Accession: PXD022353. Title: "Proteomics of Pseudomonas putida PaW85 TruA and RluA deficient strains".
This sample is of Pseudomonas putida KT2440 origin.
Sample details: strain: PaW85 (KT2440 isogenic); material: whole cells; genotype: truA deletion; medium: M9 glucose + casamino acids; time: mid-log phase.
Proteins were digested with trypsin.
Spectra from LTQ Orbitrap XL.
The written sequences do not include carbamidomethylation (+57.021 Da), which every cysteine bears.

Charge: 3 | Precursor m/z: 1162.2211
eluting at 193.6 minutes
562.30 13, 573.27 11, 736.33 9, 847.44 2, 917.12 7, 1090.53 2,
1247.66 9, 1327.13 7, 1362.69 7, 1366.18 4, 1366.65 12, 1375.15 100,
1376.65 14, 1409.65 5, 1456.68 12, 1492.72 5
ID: MGIEAAYPPFNNKDASGNVVGFDKDIGDALCAK (confidence 60%); else something unlisted (confidence 40%)
Fragment annotation:
562.30 13 (y5), 573.27 11 (b6), 736.33 9 (b7), 847.44 2 (y8), 917.12 7 (unassigned), 1090.53 2 (y10),
1247.66 9 (unassigned), 1327.13 7 (unassigned), 1362.69 7 (unassigned), 1366.18 4 (y26-18^2+), 1366.65 12 (y26-17^2+), 1375.15 100 (y26^2+),
1376.65 14 (unassigned), 1409.65 5 (y13), 1456.68 12 (y27^2+), 1492.72 5 (unassigned)